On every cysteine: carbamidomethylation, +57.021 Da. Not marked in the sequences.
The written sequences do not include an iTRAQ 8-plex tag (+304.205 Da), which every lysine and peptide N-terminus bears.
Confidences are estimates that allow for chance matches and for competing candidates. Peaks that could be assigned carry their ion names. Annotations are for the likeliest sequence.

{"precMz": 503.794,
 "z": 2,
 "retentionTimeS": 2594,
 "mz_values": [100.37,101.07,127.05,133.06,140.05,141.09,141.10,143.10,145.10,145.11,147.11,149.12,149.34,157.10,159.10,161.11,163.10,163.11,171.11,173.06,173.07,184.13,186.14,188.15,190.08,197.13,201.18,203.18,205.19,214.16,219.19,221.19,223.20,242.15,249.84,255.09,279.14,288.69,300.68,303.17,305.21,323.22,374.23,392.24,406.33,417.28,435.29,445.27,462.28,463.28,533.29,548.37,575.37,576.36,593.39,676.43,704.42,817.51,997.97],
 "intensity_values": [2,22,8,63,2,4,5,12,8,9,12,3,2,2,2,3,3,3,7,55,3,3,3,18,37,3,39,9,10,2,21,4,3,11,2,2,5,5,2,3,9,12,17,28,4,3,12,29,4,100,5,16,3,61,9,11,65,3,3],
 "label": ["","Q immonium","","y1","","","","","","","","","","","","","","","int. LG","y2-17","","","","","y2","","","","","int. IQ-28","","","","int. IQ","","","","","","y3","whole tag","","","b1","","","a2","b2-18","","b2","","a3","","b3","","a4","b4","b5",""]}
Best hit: SAIQLGN
Estimated probability: 98%
Close rivals: n/a
Explained intensity: 66% | Bond coverage: 6 of 6 | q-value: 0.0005 | Protein: Decorin (DCN, P07585) | Protein positions: 351-357 | Specificity: one end was not made by the enzyme | Order not shown by the fragments: none

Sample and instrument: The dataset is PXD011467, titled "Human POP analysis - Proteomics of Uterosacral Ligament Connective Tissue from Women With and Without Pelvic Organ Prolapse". The analysed material came from Homo sapiens. Sample details: material: uterosacral ligament connective tissue. The proteins were cleaved with trypsin. Instrument for these spectra: Q Exactive.